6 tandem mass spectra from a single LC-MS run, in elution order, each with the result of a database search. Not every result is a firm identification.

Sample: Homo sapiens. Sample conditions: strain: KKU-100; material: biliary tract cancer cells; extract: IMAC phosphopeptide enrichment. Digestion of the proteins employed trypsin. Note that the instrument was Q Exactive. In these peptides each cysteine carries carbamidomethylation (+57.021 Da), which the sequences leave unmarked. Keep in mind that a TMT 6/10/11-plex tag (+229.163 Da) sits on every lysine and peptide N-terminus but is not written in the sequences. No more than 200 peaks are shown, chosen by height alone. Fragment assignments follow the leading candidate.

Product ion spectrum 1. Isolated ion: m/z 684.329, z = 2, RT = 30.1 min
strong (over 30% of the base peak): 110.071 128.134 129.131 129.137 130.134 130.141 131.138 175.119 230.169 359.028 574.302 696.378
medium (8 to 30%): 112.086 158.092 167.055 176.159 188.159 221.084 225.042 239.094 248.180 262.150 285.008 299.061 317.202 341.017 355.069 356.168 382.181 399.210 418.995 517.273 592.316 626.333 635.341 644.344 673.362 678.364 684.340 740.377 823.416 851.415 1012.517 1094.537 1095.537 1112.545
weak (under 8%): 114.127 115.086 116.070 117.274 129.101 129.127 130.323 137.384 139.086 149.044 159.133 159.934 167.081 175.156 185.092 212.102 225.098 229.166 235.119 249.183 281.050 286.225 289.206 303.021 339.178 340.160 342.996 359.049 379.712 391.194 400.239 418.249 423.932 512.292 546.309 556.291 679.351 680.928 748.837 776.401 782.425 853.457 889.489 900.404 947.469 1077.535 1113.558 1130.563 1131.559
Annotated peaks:
imm H 110.071
imm R-NH3 112.086
tag reporter 128.134
tag reporter 129.127
tag reporter 129.131
tag reporter 129.137
tag reporter 130.134
tag reporter 130.141
tag reporter 131.138
y1-NH3 158.092
y1 175.119
whole tag 230.169
y2 262.150
a1 289.206
b1 317.202
y3-NH3 382.181
y3 399.210
b2-H2O 400.239
b2 418.249
y4 512.292
b4-H3PO4 574.302
p-H3PO4^2+ 635.341
y6-H2O 678.364
y6-NH3 679.351
y6 696.378
Leading candidate: STSS(ph)PSLHSR
Certainty: 0.90
Next best: STS(ph)SPSLHSR - 0.05
The doubt is over which residue is modified.
Intensity explained: 53%
Source protein: Anaphase-promoting complex subunit 1 (ANAPC1, Q9H1A4)
Order taken from the database: S3-S4, P5-S6

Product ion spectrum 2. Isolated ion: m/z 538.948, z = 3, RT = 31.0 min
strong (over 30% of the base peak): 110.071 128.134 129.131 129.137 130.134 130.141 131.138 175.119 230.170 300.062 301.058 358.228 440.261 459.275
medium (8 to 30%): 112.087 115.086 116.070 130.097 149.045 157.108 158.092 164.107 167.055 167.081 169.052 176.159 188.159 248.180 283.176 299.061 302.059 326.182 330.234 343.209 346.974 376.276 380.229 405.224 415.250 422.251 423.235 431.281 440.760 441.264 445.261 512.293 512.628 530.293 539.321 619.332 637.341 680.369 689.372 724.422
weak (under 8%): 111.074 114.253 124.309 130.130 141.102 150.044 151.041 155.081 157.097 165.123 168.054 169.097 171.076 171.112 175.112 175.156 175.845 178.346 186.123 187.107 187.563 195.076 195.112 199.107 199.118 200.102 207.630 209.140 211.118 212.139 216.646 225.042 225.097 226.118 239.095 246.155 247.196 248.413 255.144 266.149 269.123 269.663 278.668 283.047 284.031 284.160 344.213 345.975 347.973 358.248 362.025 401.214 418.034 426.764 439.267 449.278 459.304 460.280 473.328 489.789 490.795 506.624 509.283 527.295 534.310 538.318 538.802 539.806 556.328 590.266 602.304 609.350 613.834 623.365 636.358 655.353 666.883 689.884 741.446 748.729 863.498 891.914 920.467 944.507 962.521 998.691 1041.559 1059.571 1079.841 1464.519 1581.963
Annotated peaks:
imm R-NH3 112.087
tag reporter 128.134
tag reporter 129.131
tag reporter 129.137
tag reporter 130.130
tag reporter 130.134
tag reporter 130.141
tag reporter 131.138
y1-H2O 157.108
y1-NH3 158.092
y1 175.119
whole tag 230.170
y2 246.155
y5-H3PO4^2+ 255.144
int. PPA 266.149
y3-NH3 326.182
a1 330.234
y3 343.209
b1 358.228
y4-H2O 422.251
y4-NH3 423.235
a2 431.281
y4 440.261
y4 isotope 441.264
b2 459.275
b2 isotope 460.280
y5-H3PO4 509.283
b3 556.328
b4-NH3 636.358
y6-H3PO4 637.341
b5 724.422
b6-NH3 863.498
Leading candidate: QTPPARQS(ph)PPAR
Certainty: 0.98
Intensity explained: 53%
Source protein: Melanoma-associated antigen D1 (MAGED1, Q9Y5V3)
Order taken from the database: P4-A5, R6-S8

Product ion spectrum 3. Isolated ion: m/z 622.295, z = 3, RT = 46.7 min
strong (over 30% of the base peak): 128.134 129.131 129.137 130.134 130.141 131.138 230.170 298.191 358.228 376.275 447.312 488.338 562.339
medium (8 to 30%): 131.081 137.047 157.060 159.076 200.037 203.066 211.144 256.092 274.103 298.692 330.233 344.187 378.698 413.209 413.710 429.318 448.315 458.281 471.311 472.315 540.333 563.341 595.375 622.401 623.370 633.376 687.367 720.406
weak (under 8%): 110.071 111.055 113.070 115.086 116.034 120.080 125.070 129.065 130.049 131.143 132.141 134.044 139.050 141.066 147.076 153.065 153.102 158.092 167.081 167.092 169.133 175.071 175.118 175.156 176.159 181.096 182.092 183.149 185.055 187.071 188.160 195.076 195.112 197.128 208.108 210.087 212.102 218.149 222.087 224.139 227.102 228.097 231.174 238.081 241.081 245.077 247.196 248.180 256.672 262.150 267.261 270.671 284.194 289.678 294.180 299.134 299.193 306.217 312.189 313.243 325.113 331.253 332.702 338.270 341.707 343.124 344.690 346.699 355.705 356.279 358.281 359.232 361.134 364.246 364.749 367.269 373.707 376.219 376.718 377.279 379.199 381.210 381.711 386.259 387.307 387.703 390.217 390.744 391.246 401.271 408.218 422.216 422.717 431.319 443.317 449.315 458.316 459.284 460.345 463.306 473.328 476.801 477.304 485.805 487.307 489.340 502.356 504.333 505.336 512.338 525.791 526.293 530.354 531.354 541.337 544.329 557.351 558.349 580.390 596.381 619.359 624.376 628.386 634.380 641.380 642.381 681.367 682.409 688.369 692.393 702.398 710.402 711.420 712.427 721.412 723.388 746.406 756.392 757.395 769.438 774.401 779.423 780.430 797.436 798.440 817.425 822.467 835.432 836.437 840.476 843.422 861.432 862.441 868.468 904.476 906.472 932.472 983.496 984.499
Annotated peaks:
tag reporter 128.134
tag reporter 129.131
tag reporter 129.137
tag reporter 130.134
tag reporter 130.141
tag reporter 131.138
tag reporter 131.143
tag reporter isotope 132.141
whole tag 230.170
whole tag isotope 231.174
int. SAD-H2O 256.092
int. SAD 274.103
a1 330.233
b1 358.228
b1 isotope 359.232
int. SSAD 361.134
y1 376.275
y1 isotope 377.279
a2 443.317
y2 447.312
y2 isotope 448.315
y2 2nd isotope 449.315
b2 471.311
b2 isotope 472.315
b3-H3PO4 540.333
b3-H3PO4 isotope 541.337
y3-H2O 544.329
y3 562.339
y3 isotope 563.341
y4 633.376
y4 isotope 634.380
b4-H3PO4 687.367
b4-H3PO4 isotope 688.369
y5-H2O 702.398
y5 720.406
y5 isotope 721.412
b5-H3PO4 774.401
y6-H2O 817.425
y6 835.432
y6 isotope 836.437
b6-H3PO4 861.432
b6-H3PO4 isotope 862.441
y7 906.472
b7-H3PO4 932.472
Leading candidate: QLS(ph)M(ox)SSADSADAK
Certainty: 0.99
Intensity explained: 54%
Source protein: Protein PRRC2B (PRRC2B, Q5JSZ5)
Order taken from the database: S3-S6

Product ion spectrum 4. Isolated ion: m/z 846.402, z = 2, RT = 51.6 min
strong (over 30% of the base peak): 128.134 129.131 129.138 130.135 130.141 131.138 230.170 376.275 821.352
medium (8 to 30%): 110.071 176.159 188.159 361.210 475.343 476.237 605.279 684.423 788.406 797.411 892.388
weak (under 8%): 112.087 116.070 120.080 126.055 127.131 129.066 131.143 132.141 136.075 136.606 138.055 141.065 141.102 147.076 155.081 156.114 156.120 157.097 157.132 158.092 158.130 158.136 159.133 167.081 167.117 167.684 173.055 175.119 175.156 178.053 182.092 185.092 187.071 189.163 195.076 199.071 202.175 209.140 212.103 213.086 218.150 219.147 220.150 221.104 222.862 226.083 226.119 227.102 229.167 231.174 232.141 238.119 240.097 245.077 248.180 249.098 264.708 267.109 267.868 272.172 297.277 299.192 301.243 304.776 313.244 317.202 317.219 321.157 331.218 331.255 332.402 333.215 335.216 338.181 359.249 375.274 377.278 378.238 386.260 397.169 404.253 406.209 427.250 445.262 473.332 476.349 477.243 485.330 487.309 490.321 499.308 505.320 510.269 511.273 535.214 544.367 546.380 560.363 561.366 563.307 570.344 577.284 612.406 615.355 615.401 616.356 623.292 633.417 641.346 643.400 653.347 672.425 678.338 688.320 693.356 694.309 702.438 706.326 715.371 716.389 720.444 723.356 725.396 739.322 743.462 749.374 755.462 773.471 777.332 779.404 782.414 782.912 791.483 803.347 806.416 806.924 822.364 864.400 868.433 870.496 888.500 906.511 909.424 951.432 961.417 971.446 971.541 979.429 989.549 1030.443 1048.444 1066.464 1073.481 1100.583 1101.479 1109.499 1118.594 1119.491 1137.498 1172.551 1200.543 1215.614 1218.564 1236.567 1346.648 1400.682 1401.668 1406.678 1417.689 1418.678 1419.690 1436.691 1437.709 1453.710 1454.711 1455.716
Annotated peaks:
tag reporter 127.131
tag reporter 128.134
tag reporter 129.131
tag reporter 129.138
tag reporter 130.135
tag reporter 130.141
tag reporter 131.138
tag reporter 131.143
tag reporter isotope 132.141
int. DA 187.071
whole tag 230.170
whole tag isotope 231.174
int. DE 245.077
a1 333.215
y1-NH3 359.249
b1 361.210
y1 376.275
y1 isotope 377.278
y2 475.343
b2 476.237
y2 isotope 476.349
b2 isotope 477.243
y3 546.380
a3 577.284
b3 605.279
y4-H3PO4 615.401
b4-H2O 688.320
y5-H3PO4 702.438
b4 706.326
y6-H3PO4 773.471
p-H3PO4^2+ 797.411
b5-H2O 803.347
b5 821.352
a6 864.400
y7-H3PO4 888.500
b6 892.388
a7 951.432
b7-H2O 961.417
b7 979.429
y8-H3PO4 989.549
b8-H3PO4 1048.444
y9-H3PO4 1118.594
Leading candidate: MDETDASS(ph)AVK
Certainty: 0.85
Next best: MDETDAS(ph)SAVK - 0.10
The doubt is over which residue is modified.
Intensity explained: 73%
Source protein: TAR DNA-binding protein 43 (TARDBP, Q13148)
Order taken from the database: none

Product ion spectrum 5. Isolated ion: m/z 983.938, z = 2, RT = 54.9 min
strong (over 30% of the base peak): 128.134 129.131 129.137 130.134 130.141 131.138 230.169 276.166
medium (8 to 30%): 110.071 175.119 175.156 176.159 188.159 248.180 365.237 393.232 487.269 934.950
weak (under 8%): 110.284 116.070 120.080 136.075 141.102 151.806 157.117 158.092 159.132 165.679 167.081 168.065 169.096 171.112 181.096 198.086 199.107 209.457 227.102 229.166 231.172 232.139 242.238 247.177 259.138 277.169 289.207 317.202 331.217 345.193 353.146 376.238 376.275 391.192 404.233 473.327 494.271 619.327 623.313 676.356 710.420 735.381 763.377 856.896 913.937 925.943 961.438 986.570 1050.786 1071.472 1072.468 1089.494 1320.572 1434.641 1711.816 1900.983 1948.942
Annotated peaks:
imm F 120.080
tag reporter 128.134
tag reporter 129.131
tag reporter 129.137
tag reporter 130.134
tag reporter 130.141
tag reporter 131.138
imm Y 136.075
y1-NH3 158.092
y1 175.119
whole tag 230.169
whole tag isotope 231.172
y2-NH3 259.138
y2 276.166
y2 isotope 277.169
a1 365.237
b1 393.232
y4 494.271
b3 619.327
y5 623.313
a5 735.381
b5 763.377
p-H3PO4^2+ 934.950
b7-H3PO4 961.438
Leading candidate: YPEGSS(ph)EEREAFTR
Certainty: 0.90
Next best: YPEGS(ph)SEEREAFTR - 0.05
The doubt is over which residue is modified.
Intensity explained: 72%
Source protein: Protein-glutamine gamma-glutamyltransferase 2 (TGM2, P21980)
Order taken from the database: P2-E3, G4-S5, S6-R9, A11-F12

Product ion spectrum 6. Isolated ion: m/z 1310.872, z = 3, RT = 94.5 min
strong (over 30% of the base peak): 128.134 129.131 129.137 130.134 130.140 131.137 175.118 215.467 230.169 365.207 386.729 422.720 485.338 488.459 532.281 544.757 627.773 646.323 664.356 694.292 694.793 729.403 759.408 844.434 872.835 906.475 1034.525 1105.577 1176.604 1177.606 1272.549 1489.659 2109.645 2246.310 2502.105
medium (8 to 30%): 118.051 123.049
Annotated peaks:
tag reporter 128.134
tag reporter 129.131
tag reporter 129.137
tag reporter 130.134
tag reporter 130.140
tag reporter 131.137
y1 175.118
whole tag 230.169
b4^2+ 365.207
b5^2+ 422.720
b2 485.338
y5 532.281
b7^2+ 544.757
y6 646.323
b10-H3PO4^2+ 694.292
b10-H3PO4^2+ isotope 694.793
b4 729.403
y7 759.408
b5 844.434
y8 906.475
y9 1034.525
y10 1105.577
y11 1176.604
y11 isotope 1177.606
b9-H3PO4 1272.549
Leading candidate: VREDDEDS(ph)DDDGS(ph)DEEIDESLAAQFLNSGNVR
Certainty: 0.45
Next best: VREDDEDS(ph)DDDGSDEEIDES(ph)LAAQFLNSGNVR - 0.45
The doubt is over which residue is modified.
Source protein: E3 ubiquitin-protein ligase TRIP12 (TRIP12, Q14669)